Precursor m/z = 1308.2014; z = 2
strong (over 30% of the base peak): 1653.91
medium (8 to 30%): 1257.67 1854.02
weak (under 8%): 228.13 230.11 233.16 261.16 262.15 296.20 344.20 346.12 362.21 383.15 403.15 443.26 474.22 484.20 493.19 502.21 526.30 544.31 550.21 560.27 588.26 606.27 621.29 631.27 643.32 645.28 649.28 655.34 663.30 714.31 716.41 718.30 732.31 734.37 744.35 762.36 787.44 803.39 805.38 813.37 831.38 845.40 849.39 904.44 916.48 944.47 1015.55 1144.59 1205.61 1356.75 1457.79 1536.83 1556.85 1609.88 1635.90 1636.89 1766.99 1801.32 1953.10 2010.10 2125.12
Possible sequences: {"IFTEDGVSIPVTVIEVEANRVTQV": "99%"}
PTMs: none; Formula: C116H191N29O39; Calculated mass: 2614.3854 Da; Precursor mass error: +1.1 ppm; Order not fixed by the main ion series: I1-F2, E4-D5, A18-V24
Identified fragments: 787.44 -> y7, 916.48 -> y8, 1015.55 -> y9, 1144.59 -> y10, 1257.67 -> y11, 1356.75 -> y12, 1457.79 -> y13, 1556.85 -> y14, 1653.91 -> y15, 1766.99 -> y16, 1854.02 -> y17, 1953.10 -> y18, 2010.10 -> y19, 261.16 -> b2, 362.21 -> b3, 606.27 -> b5, 663.30 -> b6, 762.36 -> b7, 849.39 -> b8, 228.13 -> y2-H2O, 1635.90 -> y15-H2O, 1636.89 -> y15-NH3, 344.20 -> b3-H2O, 588.26 -> b5-H2O, 645.28 -> b6-H2O, 744.35 -> b7-H2O, 831.38 -> b8-H2O, 944.47 -> b9-H2O, 233.16 -> a2, 734.37 -> a7, 230.11 -> internal TQ, 346.12 -> internal TED, 403.15 -> internal TEDG, 493.19 -> internal FTED

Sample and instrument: Proteins were digested with trypsin. For these measurements the instrument was Q Exactive HF and fragmentation was done by HCD.